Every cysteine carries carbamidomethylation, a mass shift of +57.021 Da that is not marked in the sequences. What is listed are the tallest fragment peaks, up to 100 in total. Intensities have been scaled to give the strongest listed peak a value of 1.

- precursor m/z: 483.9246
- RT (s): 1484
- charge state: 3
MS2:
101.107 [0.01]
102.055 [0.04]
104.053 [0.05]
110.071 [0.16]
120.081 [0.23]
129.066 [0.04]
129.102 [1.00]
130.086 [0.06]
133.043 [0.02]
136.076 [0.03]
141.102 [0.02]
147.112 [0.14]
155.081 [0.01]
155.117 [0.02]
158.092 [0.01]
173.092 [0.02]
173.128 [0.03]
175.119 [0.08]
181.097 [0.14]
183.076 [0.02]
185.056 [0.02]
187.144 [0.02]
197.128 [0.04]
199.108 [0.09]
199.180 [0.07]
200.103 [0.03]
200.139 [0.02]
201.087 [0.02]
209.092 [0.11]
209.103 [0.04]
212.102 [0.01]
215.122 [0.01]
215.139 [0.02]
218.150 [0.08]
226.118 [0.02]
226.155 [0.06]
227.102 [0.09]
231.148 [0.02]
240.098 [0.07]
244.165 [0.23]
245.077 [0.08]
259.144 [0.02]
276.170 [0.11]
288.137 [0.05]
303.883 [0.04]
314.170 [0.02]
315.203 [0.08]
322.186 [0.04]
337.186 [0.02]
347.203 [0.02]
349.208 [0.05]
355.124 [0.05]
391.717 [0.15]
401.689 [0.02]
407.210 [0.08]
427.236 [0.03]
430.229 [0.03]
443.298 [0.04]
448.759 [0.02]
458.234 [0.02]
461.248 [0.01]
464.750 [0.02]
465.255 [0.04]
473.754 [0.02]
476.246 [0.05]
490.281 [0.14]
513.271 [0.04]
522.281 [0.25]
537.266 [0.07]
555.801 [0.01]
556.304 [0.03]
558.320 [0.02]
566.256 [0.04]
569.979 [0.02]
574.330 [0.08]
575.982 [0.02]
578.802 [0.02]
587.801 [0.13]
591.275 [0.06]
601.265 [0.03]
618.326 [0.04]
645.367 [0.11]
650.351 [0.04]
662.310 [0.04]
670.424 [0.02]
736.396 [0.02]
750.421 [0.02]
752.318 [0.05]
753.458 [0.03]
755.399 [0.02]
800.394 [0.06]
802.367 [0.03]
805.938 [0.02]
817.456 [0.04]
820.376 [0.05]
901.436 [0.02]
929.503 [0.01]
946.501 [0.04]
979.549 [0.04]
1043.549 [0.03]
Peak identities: 101.107 = imm(K), 102.055 = imm(E), 104.053 = imm(M), 120.081 = imm(F), 129.102 = y1-H2O, 130.086 = y1-NH3, 147.112 = y1, 226.155 = y2-H2O, 244.165 = y2, 259.144 = b2-NH3, 276.170 = b2, 315.203 = y3, 407.210 = b3, 443.298 = y4, 464.750 = y8-H2O++, 473.754 = y8++, 490.281 = y9-CH4SO++, 513.271 = y9-H2O++, 522.281 = y9++, 555.801 = y10-CH4SO++, 578.802 = y10-H2O++, 587.801 = y10++, 601.265 = int PEM[+15.9949]NI, 670.424 = y6, 753.458 = y7-CH4SO, 817.456 = y7, 946.501 = y8, 979.549 = y9-CH4SO, 1043.549 = y9
Best candidate: FKMPEM[+15.9949]NIKAPK, 99%
Theoretical neutral mass: 1448.7520 Da
Mass error: -0.0 ppm
Matched intensity: 51%
Protein match: Neuroblast differentiation-associated protein AHNAK (AHNAK, Q09666)
Observed mass: 1448.752 Da

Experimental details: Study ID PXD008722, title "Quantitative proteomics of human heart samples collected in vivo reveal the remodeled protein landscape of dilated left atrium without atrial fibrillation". The sample was taken from Homo sapiens. Sample conditions: material: right atrium biopsy; clinical group: mitral valve regurgitation; fraction: 10. Digestion of the proteins employed trypsin. For these measurements the instrument was Q Exactive and fragmentation was done by HCD.